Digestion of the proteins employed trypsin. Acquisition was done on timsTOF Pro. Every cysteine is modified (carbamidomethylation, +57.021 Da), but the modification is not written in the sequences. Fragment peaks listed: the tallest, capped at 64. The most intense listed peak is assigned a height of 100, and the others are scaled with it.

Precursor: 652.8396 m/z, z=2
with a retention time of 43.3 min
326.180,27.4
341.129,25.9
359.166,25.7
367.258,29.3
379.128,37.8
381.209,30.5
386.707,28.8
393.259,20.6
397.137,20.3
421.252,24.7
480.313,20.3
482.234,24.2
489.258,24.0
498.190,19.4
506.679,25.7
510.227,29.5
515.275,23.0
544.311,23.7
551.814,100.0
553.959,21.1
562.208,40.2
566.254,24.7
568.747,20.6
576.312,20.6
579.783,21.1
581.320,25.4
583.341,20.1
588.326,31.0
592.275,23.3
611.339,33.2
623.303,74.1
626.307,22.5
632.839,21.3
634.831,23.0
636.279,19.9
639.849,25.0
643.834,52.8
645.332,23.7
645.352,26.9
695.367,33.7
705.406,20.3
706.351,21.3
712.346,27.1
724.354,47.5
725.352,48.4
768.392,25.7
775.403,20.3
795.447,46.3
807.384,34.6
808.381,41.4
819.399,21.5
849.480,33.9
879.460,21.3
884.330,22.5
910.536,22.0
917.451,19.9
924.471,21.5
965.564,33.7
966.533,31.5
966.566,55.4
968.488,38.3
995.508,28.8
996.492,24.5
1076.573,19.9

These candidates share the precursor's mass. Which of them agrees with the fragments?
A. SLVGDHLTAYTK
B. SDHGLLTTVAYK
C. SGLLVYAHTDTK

B, peptide SDHGLLTTVAYK. Matched ions (b and y): 1 for A, 11 for B and 1 for C.

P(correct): 99%
Assignments:
551.814,y10++
623.303,b6
643.834,prec-H2O++
724.354,b7
795.447,y7
379.128,b4-H2O
807.384,b8-H2O
965.564,y9
381.209,y3
510.227,b5
995.508,b10
581.320,y5
421.252,internal HGLL
482.234,a5
489.258,b10-H2O++
924.471,b9
706.351,b7-H2O
579.783,b11++
397.137,b4